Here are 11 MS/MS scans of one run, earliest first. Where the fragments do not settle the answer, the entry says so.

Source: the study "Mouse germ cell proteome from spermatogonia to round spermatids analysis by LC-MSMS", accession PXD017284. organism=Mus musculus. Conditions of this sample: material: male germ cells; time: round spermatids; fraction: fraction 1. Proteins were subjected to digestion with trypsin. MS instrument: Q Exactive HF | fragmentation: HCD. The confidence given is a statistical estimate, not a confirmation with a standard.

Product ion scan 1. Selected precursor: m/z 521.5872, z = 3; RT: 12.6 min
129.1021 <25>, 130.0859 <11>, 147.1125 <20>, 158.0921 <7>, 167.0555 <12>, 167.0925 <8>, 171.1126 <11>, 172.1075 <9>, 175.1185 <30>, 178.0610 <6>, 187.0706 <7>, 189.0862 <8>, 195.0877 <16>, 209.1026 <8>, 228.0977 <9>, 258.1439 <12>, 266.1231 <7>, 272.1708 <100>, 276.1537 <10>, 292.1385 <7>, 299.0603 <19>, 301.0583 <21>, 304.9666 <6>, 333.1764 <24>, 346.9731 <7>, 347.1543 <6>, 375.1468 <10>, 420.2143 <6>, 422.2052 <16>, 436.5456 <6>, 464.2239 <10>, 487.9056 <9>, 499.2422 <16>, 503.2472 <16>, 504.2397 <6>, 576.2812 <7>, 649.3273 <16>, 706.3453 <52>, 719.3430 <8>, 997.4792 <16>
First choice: none found

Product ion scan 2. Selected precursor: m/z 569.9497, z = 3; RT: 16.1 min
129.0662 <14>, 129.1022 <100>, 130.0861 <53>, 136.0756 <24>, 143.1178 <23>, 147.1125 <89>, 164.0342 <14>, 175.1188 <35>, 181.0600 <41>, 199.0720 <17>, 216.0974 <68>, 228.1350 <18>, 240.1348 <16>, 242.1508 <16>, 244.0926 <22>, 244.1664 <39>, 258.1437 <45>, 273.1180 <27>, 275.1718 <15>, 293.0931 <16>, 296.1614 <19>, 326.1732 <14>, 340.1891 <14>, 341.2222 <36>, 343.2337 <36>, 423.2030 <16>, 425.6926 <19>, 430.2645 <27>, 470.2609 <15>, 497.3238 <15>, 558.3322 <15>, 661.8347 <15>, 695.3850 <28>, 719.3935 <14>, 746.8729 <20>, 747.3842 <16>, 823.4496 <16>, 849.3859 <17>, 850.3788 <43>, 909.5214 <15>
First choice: KQEM[Oxidation]LEKQIEC[Carbamidomethyl]QK 65%
Explained peaks: 129.1022 = y1-H2O; 147.1125 = y1; 130.0861 = y1-NH3; 258.1437 = y2-NH3; 240.1348 = b2-NH3; 661.8347 = y10++; 275.1718 = y2

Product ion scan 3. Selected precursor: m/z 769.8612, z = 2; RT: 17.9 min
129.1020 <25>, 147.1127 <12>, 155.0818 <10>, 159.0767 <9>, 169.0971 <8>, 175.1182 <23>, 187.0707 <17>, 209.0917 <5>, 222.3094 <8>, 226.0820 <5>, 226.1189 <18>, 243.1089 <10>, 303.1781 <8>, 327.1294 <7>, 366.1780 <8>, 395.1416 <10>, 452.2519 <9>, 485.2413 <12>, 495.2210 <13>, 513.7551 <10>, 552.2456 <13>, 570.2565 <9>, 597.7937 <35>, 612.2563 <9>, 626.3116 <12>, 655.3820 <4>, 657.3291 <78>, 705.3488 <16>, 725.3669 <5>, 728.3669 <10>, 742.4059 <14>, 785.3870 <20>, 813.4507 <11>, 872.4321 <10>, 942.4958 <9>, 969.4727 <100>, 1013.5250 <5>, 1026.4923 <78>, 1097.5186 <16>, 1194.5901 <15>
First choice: unassigned

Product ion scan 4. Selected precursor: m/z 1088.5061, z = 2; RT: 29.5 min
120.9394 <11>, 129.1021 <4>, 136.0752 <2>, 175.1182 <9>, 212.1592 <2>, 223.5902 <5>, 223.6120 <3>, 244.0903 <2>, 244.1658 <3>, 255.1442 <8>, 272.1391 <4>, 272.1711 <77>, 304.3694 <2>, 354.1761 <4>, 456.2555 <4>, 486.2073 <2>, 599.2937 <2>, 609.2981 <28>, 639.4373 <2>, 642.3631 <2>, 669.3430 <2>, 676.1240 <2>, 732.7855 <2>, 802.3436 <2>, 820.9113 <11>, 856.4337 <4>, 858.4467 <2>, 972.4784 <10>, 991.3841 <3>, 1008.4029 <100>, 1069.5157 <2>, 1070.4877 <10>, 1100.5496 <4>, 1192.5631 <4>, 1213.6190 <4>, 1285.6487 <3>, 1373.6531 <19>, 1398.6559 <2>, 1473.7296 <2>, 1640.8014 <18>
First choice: not identified

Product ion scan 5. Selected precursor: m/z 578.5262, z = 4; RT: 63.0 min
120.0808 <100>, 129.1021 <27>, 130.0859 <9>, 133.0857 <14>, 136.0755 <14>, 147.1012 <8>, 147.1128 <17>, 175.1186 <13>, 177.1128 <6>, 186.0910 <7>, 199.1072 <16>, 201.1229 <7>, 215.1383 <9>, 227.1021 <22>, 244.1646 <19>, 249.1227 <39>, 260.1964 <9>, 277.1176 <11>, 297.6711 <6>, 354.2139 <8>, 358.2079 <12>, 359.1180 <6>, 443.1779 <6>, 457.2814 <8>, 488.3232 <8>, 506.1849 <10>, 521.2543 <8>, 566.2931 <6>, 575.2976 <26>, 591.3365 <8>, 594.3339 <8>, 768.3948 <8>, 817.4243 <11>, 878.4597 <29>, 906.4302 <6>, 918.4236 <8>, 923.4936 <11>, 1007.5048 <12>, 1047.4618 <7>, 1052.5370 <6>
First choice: no peptide assigned

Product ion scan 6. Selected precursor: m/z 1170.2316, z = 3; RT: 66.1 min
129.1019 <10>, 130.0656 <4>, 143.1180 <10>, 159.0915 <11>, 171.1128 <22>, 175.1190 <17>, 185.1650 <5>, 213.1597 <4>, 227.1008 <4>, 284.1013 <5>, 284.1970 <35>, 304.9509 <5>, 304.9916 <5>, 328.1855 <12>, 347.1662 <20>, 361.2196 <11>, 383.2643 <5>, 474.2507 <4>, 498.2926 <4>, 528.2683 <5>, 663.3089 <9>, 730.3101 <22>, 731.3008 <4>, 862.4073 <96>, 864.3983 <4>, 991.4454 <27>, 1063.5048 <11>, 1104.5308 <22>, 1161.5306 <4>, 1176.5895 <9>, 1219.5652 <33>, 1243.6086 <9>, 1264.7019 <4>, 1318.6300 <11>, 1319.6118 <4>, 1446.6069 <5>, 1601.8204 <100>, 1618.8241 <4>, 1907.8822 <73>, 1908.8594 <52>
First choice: not identified

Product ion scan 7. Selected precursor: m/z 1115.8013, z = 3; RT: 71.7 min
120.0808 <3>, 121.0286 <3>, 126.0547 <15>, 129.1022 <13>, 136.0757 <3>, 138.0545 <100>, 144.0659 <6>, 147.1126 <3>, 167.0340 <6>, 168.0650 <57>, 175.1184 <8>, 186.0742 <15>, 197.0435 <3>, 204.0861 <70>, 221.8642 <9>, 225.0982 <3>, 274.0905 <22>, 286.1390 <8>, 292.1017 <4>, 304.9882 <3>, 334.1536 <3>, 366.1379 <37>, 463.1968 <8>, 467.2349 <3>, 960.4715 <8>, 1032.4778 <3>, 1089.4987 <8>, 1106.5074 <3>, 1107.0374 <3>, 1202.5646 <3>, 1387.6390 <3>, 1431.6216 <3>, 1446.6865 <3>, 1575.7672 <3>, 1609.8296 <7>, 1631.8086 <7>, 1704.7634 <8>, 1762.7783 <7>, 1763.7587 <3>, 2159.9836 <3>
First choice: unidentified

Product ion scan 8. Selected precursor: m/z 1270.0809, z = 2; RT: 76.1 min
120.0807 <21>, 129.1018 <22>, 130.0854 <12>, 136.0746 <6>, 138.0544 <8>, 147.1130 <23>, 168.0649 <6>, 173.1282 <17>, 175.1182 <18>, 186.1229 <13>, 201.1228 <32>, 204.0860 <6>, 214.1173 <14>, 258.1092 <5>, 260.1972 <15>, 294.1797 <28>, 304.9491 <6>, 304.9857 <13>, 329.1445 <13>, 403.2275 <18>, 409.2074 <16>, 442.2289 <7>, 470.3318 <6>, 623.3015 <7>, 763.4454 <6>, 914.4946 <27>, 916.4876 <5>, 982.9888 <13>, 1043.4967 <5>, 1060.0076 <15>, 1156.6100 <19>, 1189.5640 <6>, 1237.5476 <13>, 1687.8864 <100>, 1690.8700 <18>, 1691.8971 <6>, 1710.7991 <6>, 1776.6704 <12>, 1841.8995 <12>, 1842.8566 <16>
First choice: none found

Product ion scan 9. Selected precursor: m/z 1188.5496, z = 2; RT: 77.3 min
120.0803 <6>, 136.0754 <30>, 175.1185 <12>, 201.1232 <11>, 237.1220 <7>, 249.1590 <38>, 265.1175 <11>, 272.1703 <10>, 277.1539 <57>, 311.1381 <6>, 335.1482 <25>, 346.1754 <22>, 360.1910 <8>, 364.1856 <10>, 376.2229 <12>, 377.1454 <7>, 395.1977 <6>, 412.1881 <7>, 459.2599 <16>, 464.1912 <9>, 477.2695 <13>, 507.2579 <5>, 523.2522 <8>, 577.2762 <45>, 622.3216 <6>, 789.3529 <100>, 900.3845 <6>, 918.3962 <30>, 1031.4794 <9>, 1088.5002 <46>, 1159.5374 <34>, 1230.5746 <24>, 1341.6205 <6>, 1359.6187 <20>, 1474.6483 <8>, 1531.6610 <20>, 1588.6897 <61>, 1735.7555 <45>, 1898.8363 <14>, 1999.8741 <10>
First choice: unknown

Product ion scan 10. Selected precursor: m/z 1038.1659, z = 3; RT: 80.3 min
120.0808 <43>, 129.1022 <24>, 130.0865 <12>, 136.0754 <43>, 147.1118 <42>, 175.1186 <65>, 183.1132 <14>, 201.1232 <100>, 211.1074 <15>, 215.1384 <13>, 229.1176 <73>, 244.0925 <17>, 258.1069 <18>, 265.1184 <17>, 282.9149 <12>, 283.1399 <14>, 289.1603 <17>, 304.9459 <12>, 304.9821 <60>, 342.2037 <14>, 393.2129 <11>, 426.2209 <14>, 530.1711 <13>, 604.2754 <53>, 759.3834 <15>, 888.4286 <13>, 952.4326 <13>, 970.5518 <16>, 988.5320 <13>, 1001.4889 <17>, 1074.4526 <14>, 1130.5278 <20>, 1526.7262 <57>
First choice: EVLSAQESVETGENLGPLEEIEFWHNR 90%
Explained peaks: 201.1232 = a2; 229.1176 = b2; 175.1186 = y1; 1526.7262 = y12; 120.0808 = imm F; 1130.5278 = y8; 258.1069 = internal QE; 1001.4889 = y7; 244.0925 = internal EN; 289.1603 = y2; 759.3834 = y5; 211.1074 = b2-H2O; 426.2209 = y3; 342.2037 = b3; 888.4286 = y6

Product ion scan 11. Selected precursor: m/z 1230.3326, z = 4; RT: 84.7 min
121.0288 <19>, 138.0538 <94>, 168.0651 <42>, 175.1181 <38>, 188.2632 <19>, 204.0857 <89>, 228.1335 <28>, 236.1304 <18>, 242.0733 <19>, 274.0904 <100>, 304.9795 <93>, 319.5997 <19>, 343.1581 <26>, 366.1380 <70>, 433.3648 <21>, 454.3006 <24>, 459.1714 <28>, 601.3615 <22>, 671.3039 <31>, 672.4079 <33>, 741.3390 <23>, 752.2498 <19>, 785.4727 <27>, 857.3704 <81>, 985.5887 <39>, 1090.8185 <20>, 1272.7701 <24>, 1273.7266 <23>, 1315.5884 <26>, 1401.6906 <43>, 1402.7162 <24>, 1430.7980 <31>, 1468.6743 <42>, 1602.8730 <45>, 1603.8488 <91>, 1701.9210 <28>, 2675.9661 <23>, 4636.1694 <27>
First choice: none found